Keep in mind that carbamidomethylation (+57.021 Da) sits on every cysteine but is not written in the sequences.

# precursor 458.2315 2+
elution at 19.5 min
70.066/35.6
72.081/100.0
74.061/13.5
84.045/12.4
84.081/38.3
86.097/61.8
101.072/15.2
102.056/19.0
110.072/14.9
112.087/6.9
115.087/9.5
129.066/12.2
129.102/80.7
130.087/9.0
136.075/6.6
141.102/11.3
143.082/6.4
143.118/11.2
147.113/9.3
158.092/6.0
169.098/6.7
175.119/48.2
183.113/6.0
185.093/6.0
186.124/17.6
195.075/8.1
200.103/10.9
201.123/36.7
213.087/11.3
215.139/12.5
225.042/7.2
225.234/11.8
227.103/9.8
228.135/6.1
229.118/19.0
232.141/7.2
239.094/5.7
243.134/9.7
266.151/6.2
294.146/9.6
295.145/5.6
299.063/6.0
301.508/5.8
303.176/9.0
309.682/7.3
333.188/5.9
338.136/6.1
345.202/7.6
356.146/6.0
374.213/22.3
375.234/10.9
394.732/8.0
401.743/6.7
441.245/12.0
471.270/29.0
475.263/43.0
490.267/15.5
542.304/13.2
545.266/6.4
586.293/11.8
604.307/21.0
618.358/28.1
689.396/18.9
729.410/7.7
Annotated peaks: 175.119 = y1 +R; 303.176 = y2 +Q; 374.213 = y3 +A; 475.263 = y4 +T; 604.307 = y5 +E; 213.087 = b2 +(pyro)-QT; 158.092 = y1-17; 586.293 = y5-18; 195.075 = b2-18; 294.146 = b3-18; 84.045 = a1; 185.093 = a2; 72.081 = imm(V); 74.061 = imm(T); 101.072 = imm(Q); 102.056 = imm(E); 112.087 = imm(R-17)
First choice: (pyro)-QTVETAQR
Chance of being right: 0.99
Mods: cyclisation to pyroglutamate on the N-terminus
Molecular formula: C37H62N12O15
Precursor mass error: +2.9 ppm
Share of listed intensity explained: 35%
Bond coverage: 6 of 7
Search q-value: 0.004
Source protein: Cellulose-binding protein (OGH68_25175, A0ABY6IFF8)
Observed mass: 914.448 Da
Order not shown by the fragments: Q1-T2
Apparently also in the isolation window: GAVADKLSR, 2+, precursor 458.77. Ions: 129.066 = b2; 228.135 = b3; 375.234 = y3; 618.358 = y5; 689.396 = y6

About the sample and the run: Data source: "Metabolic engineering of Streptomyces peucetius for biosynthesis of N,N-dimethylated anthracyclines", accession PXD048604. The sample material stems from Streptomyces peucetius subsp. caesius. Enzyme: trypsin. Instrument: Q Exactive HF, HCD.